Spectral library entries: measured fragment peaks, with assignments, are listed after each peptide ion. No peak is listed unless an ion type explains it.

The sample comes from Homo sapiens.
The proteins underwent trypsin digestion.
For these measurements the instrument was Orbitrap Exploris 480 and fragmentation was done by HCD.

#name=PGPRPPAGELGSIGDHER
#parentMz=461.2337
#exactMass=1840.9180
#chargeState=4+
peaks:
x:110.070 ab:0.22 ion:Imm-H
x:127.086 ab:0.22 ion:a2
x:155.081 ab:0.17 ion:b2
x:175.119 ab:0.24 ion:y1
x:221.113 ab:0.22 ion:y3^2
x:253.147 ab:0.11 ion:b5^2
x:304.160 ab:0.11 ion:y2
x:307.137 ab:0.16 ion:y5^2
x:363.678 ab:0.17 ion:y6^2
x:426.700 ab:0.08 ion:y8-H2O^2
x:430.222 ab:0.32 ion:b9^2
x:435.702 ab:0.10 ion:y8^2
x:441.219 ab:0.52 ion:y3
x:486.761 ab:0.11 ion:b10^2
x:515.274 ab:0.17 ion:b11^2
x:556.244 ab:0.11 ion:y4
x:576.319 ab:0.10 ion:PRPPAG internal
x:613.265 ab:1.00 ion:y5
x:726.349 ab:0.25 ion:y6
x:813.376 ab:0.16 ion:y7
x:859.435 ab:0.33 ion:b9
x:870.402 ab:0.41 ion:y8
Certainty: confident, 99%

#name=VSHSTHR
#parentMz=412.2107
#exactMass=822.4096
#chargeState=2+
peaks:
x:110.071 ab:0.71 ion:Imm-H
x:158.091 ab:0.07 ion:y1-NH3
x:159.112 ab:0.12 ion:a2
x:175.118 ab:0.45 ion:y1
x:187.108 ab:0.06 ion:b2
x:225.098 ab:0.36 ion:SH internal
x:306.155 ab:0.06 ion:b3-H2O
x:310.156 ab:0.34 ion:y5-H2O^2
x:312.173 ab:0.07 ion:y2
x:319.160 ab:0.71 ion:y5^2
x:324.162 ab:0.07 ion:b3
x:353.667 ab:0.23 ion:y6-H2O^2
x:362.676 ab:0.57 ion:y6^2
x:403.205 ab:0.06 ion:parent-H2O^2
x:482.244 ab:0.07 ion:y4-H2O
x:500.254 ab:1.00 ion:y4
x:637.311 ab:0.29 ion:y5
x:724.342 ab:0.16 ion:y6
Certainty: confident, 98%

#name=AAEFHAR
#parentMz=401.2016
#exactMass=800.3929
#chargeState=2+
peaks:
x:110.071 ab:0.41 ion:Imm-H
x:112.086 ab:0.06 ion:Imm-R-NH3
x:115.086 ab:0.97 ion:a2
x:120.080 ab:0.30 ion:Imm-F
x:143.081 ab:0.72 ion:b2
x:158.092 ab:0.09 ion:y1-NH3
x:175.118 ab:0.59 ion:y1
x:246.153 ab:0.30 ion:y2
x:265.644 ab:0.35 ion:y4^2
x:272.122 ab:0.10 ion:b3
x:321.159 ab:0.42 ion:y5-H2O^2
x:330.164 ab:0.10 ion:y5^2
x:365.683 ab:0.30 ion:y6^2
x:383.210 ab:0.44 ion:y3
x:396.161 ab:0.08 ion:EFH-H2O internal
x:414.175 ab:0.09 ion:EFH internal
x:485.211 ab:0.07 ion:AEFH internal
x:530.281 ab:1.00 ion:y4
x:641.307 ab:0.18 ion:y5-H2O
x:642.295 ab:0.10 ion:y5-NH3
x:659.322 ab:0.95 ion:y5
x:730.356 ab:0.26 ion:y6
Certainty: confident, 99%